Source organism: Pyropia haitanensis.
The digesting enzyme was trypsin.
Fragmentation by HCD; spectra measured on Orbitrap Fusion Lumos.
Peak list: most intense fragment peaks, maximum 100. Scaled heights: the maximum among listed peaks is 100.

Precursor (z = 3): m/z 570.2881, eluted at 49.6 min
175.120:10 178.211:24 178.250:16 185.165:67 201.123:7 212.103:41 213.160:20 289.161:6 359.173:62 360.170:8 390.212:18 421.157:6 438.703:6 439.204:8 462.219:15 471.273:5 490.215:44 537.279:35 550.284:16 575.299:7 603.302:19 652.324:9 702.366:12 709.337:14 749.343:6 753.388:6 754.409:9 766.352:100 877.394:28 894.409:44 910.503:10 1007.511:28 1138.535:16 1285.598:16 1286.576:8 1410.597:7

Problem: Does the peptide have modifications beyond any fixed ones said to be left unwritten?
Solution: No, none to report.

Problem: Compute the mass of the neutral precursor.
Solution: 1707.842 Da [(m/z − 1.00728) × 3].

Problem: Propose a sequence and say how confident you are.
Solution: VIPNFMIQGGDFTNR
Match confidence: 99%

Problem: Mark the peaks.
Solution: y1 at 175.120, a2 at 185.165, PN internal at 212.103, b2 at 213.160, y2 at 289.161, PNF internal at 359.173, y3 at 390.212, y8-H2O^2 at 438.703, PNFM internal at 490.215, y4 at 537.279, PNFMI internal at 603.302, b6 at 702.366, y7 at 766.352, y8 at 894.409, y10 at 1138.535, y11 at 1285.598

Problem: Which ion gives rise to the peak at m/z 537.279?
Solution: The ion observed at m/z 537.279 is y4. It represents the last 4 residues (FTNR), charge 1+.